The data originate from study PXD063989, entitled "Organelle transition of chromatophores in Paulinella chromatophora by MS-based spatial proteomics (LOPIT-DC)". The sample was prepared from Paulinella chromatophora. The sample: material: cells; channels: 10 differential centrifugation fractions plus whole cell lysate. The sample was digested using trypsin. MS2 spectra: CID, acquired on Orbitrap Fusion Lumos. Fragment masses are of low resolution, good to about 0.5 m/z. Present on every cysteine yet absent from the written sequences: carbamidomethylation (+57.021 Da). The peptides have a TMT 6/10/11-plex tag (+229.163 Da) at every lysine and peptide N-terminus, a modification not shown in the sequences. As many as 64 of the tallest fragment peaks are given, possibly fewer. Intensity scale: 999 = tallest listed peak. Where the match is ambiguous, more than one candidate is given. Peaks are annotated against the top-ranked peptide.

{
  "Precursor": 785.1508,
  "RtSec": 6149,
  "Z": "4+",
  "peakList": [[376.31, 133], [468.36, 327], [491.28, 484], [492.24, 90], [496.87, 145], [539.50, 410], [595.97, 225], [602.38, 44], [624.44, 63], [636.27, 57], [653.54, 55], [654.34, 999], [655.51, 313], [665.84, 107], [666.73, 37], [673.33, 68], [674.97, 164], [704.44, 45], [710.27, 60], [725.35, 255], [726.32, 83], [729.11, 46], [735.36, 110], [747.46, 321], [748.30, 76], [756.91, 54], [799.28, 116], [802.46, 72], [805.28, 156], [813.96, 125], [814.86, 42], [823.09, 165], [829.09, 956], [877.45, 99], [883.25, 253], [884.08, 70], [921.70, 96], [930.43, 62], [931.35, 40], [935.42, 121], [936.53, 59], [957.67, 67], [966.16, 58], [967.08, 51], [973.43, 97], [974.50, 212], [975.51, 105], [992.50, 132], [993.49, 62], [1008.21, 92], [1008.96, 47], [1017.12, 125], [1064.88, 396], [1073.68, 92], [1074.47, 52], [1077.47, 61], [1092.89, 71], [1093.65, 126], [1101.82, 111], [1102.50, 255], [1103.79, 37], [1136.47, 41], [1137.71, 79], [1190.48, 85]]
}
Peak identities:
y1 +K 376.31
y2 +D 491.28
y3 +Y 654.34
y4 +A 725.35
y6 +PL 935.42
y6^2 468.36
y7 +G 992.50
y7^2 496.87
y13^2 813.96
b4 602.38
b5 +A 673.33
b6 +E 802.46
b7 +Q 930.43
b8 +M[Oxidation] 1077.47
b8^2 539.50
b9 +I 1190.48
b9^2 595.97
b11^2 +GT 674.97
b17^2 1017.12
b18^2 +L 1073.68
b19^2 +G 1102.50
y3-H2O 636.27
b12-H2O^2 747.46
y16^2 or y7-H2O 974.50
y2 13C 492.24
y3 13C 655.51
y4 13C 726.32
b7 13C 931.35
y6 13C 936.53
y7 13C 993.49
Call: ATSIAEQM[Oxidation]IGTYGM[Oxidation]SETLGPLAYDK (0.99)
Mods: oxidation on M8 and oxidation on M14 | Calculated monoisotopic mass: 3136.5714 Da | Error: +0.9 ppm | Backbone bonds with an ion: 15 of 24 | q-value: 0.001 | Source protein: ATP-dependent zinc metalloprotease FtsH (ftsH, B1X3R4) | Position in protein: 516-540 | Precursor neutral mass: 3136.574 Da | Residues whose order the peaks leave open: A1-I4, G10-T11, G13-T17, P20-L21